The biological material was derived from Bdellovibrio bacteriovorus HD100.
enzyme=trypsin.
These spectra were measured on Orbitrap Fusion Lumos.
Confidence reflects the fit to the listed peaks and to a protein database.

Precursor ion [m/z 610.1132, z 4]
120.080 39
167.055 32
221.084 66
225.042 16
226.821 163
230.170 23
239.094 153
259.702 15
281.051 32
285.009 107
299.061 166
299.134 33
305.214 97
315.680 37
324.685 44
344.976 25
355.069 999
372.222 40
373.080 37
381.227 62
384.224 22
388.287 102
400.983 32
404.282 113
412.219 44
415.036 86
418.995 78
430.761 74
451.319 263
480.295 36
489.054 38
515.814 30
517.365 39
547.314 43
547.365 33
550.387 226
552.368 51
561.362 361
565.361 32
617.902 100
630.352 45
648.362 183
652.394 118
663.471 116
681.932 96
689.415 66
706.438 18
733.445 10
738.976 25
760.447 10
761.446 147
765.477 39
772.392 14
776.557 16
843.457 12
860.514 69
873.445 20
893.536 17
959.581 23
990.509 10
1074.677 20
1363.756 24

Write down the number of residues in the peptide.
18 residues in total.

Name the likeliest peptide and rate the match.
[+304.2071]-AGNTLVVAFADPSNIIVK[+304.2071] (very high)

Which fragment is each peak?
Imm-F (120.080) | int(PSN) (299.134) | cleaved tag (305.214) | int(PSNI) (412.219) | y1 (451.319) | b3 (547.314) | y2 (550.387) | b4-H2O (630.352) | b4 (648.362) | y3 (663.471) | b5 (761.446) | y4 (776.557) | b6 (860.514) | b7 (959.581) | y7 (1074.677) | b11 (1363.756)

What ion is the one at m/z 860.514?
You are looking at b6 at m/z 860.514, which corresponds to the first 6 residues (AGNTLV), charge 1+.

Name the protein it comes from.
Type IV pilus biogenesis protein PilB (pilB, Q6MMW4), residues 94 to 111.